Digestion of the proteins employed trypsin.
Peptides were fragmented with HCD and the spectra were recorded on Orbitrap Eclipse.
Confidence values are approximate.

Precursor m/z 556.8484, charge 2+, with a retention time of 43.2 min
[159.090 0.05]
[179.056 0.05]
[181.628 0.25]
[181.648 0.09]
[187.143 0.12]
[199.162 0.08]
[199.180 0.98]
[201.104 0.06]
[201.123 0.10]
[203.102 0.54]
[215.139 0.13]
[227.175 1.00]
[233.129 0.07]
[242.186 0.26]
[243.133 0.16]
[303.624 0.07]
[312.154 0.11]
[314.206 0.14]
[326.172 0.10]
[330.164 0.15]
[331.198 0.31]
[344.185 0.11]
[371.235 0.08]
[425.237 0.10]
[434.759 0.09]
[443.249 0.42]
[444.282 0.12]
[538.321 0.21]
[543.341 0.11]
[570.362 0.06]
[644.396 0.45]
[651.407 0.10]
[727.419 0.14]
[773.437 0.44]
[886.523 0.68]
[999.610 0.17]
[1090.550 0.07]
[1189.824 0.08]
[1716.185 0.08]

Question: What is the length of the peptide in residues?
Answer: 10 residues long.

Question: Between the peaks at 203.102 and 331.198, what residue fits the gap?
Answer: The spacing of 128.096 matches lysine (K), whose residue mass is 128.095.

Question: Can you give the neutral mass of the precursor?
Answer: The neutral mass is 1111.682 Da, from (m/z − 1.00728) × 2.

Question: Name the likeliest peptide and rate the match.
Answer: {"ILIETVIKPS": "confident"}

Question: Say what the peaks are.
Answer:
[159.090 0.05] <?>
[179.056 0.05] <?>
[181.628 0.25] <?>
[181.648 0.09] <?>
[187.143 0.12] <?>
[199.162 0.08] <?>
[199.180 0.98] <a_2>
[201.104 0.06] <?>
[201.123 0.10] <int. TV>
[203.102 0.54] <y_2>
[215.139 0.13] <int. IE-CO>
[227.175 1.00] <b_2>
[233.129 0.07] <?>
[242.186 0.26] <int. IK>
[243.133 0.16] <int. IE>
[303.624 0.07] <?>
[312.154 0.11] <int. ETV-H2O>
[314.206 0.14] <int. TVI>
[326.172 0.10] <?>
[330.164 0.15] <int. ETV>
[331.198 0.31] <y_3>
[344.185 0.11] <?>
[371.235 0.08] <?>
[425.237 0.10] <?>
[434.759 0.09] <y_8-H2O++>
[443.249 0.42] <int. IETV>
[444.282 0.12] <y_4>
[538.321 0.21] <?>
[543.341 0.11] <?>
[570.362 0.06] <?>
[644.396 0.45] <y_6>
[651.407 0.10] <b_6-H2O>
[727.419 0.14] <?>
[773.437 0.44] <y_7>
[886.523 0.68] <y_8>
[999.610 0.17] <y_9>
[1090.550 0.07] <?>
[1189.824 0.08] <?>
[1716.185 0.08] <?>

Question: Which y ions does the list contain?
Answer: y2, y3, y4, y6, y7, y8 and y9.

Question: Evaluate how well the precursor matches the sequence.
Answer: Theoretical m/z = 556.8499, thus error = -2.7 ppm.

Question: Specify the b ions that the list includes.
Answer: b2.